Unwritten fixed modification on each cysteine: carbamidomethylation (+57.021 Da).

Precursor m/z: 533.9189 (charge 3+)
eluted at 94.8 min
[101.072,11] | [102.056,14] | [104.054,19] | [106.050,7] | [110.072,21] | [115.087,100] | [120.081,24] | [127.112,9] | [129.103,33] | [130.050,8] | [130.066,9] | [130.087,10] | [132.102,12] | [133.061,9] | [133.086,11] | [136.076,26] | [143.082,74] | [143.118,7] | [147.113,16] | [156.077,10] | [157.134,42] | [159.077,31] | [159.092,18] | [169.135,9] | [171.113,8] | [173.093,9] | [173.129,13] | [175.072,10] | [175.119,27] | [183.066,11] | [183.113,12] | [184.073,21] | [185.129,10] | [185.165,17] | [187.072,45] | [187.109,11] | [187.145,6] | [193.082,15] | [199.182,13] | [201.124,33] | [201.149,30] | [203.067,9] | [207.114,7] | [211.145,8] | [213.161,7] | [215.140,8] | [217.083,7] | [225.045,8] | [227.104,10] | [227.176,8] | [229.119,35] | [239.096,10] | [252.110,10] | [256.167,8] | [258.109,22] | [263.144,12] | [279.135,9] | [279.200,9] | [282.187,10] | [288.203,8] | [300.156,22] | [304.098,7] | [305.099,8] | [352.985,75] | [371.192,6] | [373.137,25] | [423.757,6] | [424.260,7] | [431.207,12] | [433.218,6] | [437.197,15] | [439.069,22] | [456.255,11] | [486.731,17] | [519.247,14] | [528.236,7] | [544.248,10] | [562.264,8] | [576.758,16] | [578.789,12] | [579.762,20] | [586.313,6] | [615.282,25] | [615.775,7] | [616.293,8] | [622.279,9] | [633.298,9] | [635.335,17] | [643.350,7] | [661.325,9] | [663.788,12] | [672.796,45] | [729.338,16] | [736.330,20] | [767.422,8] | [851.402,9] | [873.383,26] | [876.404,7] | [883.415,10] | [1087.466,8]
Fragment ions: y1 +S = 106.050, y2 +S = 193.082, y5 +KWD = 622.279, y6 +N = 736.330, y7 +H = 873.383, y7(2+) = 437.197, y8(2+) +V = 486.731, y9(2+) +D = 544.248, y10(2+) +A = 579.762, y11(2+) +A = 615.282, y12(2+) +D = 672.796, y13(2+) +I = 729.338, b2 +AA = 143.082, b3 +I = 256.167, b4 +D = 371.192, y2-H2O = 175.072, y12-H2O(2+) = 663.788, a2 = 115.087, precursor-NH3(3+) = 528.236, DAA internal = 258.109, AID internal = 300.156, DAAD internal = 373.137, immonium H = 110.072, immonium W = 159.092
Interpretation: AAIDAADVHNKWDSS
Probability correct: 99%
Modified residues: none; Formula: C68H102N20O25; Calculated mass: 1598.7325 Da; Precursor error: +1.5 ppm; Explained intensity: 34%; Cleavages seen: 11 of 14; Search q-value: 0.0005; Source protein: Large ribosomal subunit protein eL14 domain-containing protein (AXG93_1333s1040, A0A176WRL1); Protein positions: 73-87; Observed mass: 1598.735 Da; Cleavage: one end was not made by the enzyme

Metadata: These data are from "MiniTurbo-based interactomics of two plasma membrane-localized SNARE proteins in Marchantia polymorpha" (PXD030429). The origin of the sample is Marchantia polymorpha. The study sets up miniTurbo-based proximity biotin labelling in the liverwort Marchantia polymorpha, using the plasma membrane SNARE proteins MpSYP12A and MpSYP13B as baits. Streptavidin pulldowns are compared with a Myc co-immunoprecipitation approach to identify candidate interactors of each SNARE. The peptides come from proteins digested with trypsin. The peptide ions were fragmented by HCD; the mass spectrometer was Q Exactive.